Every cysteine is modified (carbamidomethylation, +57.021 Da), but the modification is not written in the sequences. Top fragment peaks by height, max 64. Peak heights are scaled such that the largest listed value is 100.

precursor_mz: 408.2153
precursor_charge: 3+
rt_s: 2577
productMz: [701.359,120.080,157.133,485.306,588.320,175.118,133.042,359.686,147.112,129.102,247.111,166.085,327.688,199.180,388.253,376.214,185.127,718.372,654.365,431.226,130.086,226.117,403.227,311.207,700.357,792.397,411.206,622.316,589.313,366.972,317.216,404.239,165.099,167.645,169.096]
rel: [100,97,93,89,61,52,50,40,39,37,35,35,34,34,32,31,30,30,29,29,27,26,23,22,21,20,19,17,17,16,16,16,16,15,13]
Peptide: AIVM[Oxidation]FCPAGLK
ID confidence: firm, 99%
Close rivals: none found
PTMs: oxidation on M4 | Chemical formula: C55H91N13O14S2 | Mass error: -0.7 ppm | Explained intensity: 46% | Cleavages seen: 6 of 10 | Protein match: Chondroitin proteoglycan-2 (cpg-2, P41996) | Position in protein: 332-342 | Protein's organism: Caenorhabditis elegans
Peak annotations: imm(F) 120.080 | a2 157.133 | y5 485.306 | imm(C(cam)) 133.042 | y1 147.112 | y1-H2O 129.102 | y4 388.253 | b2 185.127 | b4 431.226 | y1-NH3 130.086 | internal PAG 226.117 | y7 792.397 | y3 317.216

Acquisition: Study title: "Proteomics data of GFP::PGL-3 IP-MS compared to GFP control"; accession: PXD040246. The sample was prepared from Caenorhabditis elegans. Sample details: material: embryos; treatment: heat stress (26 °C); extract: GFP-Trap immunoprecipitation. Enzyme used for proteolysis: trypsin. Precursors were fragmented using HCD; instrument: Orbitrap Exploris 480.